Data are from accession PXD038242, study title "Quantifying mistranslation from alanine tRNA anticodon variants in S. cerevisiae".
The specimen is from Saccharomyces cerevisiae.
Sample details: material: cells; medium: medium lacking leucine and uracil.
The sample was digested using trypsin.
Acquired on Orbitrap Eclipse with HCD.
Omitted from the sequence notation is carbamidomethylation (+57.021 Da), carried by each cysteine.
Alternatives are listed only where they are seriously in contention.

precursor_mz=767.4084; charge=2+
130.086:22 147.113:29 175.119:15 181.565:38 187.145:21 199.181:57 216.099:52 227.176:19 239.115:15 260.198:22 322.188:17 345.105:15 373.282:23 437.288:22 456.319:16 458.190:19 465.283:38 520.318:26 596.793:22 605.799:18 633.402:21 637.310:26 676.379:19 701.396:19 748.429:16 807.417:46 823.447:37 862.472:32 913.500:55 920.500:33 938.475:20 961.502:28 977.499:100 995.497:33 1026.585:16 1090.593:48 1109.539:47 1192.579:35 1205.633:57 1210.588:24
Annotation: 175.119 is y1 +R, 322.188 is y2 +F, 637.310 is y4 +WE, 807.417 is y5 +K[Acetyl], 920.500 is y6 +L, 1205.633 is y8 +DK[Acetyl], 216.099 is b2 +TN
Possible peptides:
1. TNIDK[Acetyl]LK[Acetyl]WEFR [good, 90%]
Modified residues: acetylation on K5 and acetylation on K7
Chemical formula: C71H108N18O20
Mass error: +2.3 ppm
Backbone bonds with an ion: 7 of 10
Protein's organism: Saccharomyces cerevisiae
Order taken from the database: T1-N2, D4-K5, W8-E9